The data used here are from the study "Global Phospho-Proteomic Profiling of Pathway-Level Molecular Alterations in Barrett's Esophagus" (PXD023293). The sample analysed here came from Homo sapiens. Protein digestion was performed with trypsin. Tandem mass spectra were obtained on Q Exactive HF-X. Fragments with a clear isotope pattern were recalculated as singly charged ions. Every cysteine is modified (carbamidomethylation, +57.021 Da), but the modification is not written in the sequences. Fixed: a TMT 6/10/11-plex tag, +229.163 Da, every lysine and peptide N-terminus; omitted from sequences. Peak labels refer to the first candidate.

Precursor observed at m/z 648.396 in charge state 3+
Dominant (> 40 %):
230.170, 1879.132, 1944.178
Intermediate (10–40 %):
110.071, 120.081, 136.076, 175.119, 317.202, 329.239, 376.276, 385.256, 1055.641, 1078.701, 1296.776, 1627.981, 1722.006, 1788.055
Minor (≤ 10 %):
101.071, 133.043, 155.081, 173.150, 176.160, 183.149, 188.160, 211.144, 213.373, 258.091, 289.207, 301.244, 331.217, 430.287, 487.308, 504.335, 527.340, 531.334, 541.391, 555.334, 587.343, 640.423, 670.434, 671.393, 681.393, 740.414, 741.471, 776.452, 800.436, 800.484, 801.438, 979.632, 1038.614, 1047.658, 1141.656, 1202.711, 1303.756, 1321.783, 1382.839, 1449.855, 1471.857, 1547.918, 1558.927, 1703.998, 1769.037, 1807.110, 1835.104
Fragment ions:
175.119,y1 +R
385.256,y3 +PL
1055.641,y7
1202.711,y8 +F
1303.756,y9 +T
317.202,b1 +S
527.340,b3 +PL
640.423,b4 +L
741.471,b5 +T
1558.927,b10
1038.614,y7-NH3
289.207,a1
120.081,imm F
230.170,whole tag
Match: SPLLTFPSKEPLR, probability 0.99
Formula: C85[13C]8H153N19[15N]2O23
Bonds covered: 7 of 12
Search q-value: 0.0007